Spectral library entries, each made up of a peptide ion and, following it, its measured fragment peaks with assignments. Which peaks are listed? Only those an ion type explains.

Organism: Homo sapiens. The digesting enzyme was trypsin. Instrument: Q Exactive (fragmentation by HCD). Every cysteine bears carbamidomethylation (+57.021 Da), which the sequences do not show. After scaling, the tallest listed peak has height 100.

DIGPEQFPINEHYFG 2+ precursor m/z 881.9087
355.160 31 PEQ internal
412.182 25 GPEQ internal
494.224 6 b5-H2O+
502.228 8 PEQF internal
512.235 6 b5+
523.228 18 y4+
544.213 6 NEHY internal
591.287 20 PINEH internal
640.291 8 b6+
652.271 7 y5+
730.829 7 y12-NH3++
739.340 17 y12++
754.349 32 PINEHY internal
766.313 17 y6+
767.848 16 y13++
787.358 14 b7+
976.449 100 y8+
1123.517 38 y9+
1234.554 10 y10-NH3+
1251.582 6 y10+
How sure: almost certain, 99%

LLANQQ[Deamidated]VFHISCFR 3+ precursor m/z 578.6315
101.071 22 immonium Q
110.071 45 immonium H
120.081 60 immonium F
157.133 17 LA-CO internal
158.091 7 y1-NH3+
173.128 15 IS-CO internal
175.119 37 y1+
185.128 11 LA internal
186.087 12 AN internal
199.180 100 a2+
201.123 15 IS internal
227.175 40 b2+
243.109 9 NQ internal
251.149 8 HI internal
258.108 8 QQ[Deamidated] internal
410.199 13 y6++
443.184 11 ANQQ[Deamidated] internal
483.732 9 y7++
524.259 8 y8-H2O++
533.267 8 y8++
569.245 35 y4+
597.786 8 y9++
653.307 16 y10-NH3++
682.331 30 y5+
718.834 10 y11++
719.339 11 y11++ M+1
754.356 26 y12++
819.389 35 y6+
966.456 40 y7+
1065.525 19 y8+
1194.568 11 y9+
How sure: highly likely, 95%